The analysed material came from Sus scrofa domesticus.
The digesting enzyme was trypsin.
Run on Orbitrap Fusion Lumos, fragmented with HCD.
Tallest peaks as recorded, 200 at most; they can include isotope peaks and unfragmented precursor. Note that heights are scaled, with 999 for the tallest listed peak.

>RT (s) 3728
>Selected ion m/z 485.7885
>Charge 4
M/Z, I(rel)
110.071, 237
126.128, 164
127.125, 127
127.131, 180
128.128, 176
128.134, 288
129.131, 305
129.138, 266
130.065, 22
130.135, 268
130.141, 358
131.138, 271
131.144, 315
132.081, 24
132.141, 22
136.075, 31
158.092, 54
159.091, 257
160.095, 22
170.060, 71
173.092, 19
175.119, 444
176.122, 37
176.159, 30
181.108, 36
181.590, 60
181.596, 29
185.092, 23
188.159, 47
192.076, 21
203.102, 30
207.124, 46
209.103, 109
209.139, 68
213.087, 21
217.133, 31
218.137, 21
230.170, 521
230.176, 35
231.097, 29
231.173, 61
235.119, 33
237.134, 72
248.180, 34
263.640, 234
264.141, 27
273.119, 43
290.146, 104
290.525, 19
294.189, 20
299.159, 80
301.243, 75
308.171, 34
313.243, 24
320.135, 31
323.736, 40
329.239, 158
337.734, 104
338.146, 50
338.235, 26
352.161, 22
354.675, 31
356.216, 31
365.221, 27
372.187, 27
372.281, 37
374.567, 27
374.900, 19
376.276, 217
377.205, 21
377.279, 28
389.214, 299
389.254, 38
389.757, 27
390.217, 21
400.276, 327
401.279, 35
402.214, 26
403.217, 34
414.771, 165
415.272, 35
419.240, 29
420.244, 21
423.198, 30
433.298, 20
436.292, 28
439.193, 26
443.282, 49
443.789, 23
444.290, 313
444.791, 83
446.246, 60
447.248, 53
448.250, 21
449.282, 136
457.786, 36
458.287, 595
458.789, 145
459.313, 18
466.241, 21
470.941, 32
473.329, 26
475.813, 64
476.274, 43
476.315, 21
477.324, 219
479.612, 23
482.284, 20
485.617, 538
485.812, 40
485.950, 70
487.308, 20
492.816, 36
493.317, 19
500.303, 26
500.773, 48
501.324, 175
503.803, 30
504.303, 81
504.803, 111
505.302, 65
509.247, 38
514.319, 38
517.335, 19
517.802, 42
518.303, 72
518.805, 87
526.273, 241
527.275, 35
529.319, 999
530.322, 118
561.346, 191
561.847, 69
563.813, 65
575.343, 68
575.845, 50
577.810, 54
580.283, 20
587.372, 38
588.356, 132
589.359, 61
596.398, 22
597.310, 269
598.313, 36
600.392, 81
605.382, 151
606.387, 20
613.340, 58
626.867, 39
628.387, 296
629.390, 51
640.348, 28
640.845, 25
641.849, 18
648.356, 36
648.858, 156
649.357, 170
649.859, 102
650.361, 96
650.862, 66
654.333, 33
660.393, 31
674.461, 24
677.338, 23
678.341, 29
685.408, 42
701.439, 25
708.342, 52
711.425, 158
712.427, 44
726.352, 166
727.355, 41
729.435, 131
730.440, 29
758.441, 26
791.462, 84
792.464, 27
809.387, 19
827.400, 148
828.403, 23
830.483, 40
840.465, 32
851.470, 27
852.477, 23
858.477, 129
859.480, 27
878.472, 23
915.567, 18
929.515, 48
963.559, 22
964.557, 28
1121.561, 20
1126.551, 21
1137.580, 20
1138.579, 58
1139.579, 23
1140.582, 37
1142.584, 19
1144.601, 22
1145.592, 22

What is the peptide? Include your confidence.
[TMT6plex]-SK[TMT6plex]PGSPHWQTK[TMT6plex]
Confidence: 99%

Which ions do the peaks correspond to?
H immonium 110.071; tag reporter 126.128; tag reporter 127.125; tag reporter 127.131; tag reporter 128.128; tag reporter 128.134; tag reporter 129.131; tag reporter 129.138; tag reporter 130.135; tag reporter 130.141; tag reporter 131.138; tag reporter 131.144; tag reporter 13C 132.141; W immonium 159.091; W immonium 13C 160.095; whole tag 230.170; whole tag 13C 231.173; y3-H2O^2 294.189; b2^2 337.734; b2^2 13C 338.235; y1 376.276; y1 13C 377.279; b4^2 414.771; b4^2 13C 415.272; b5-H2O^2 449.282; b5^2 458.287; b5^2 13C 458.789; y2-H2O 459.313; y2 477.324; b7^2 575.343; b7^2 13C 575.845; y3-H2O 587.372; y3-NH3 588.356; y3-NH3 13C 589.359; y3 605.382; y3 13C 606.387; b2 674.461; y4 791.462; y4 13C 792.464; b5 915.567
Apparently also in the isolation window: [TMT6plex]-VAEVTEAHVDR, charge 3, m/z 485.60; its peaks: y1 175.119; y2 290.146; y3 389.214; b2 400.276; y4 526.273; b3 529.319; y5 597.310; b4 628.387; y6 726.352; b5 729.435; y7 827.400; b6 858.477; b7 929.515; y10 1126.551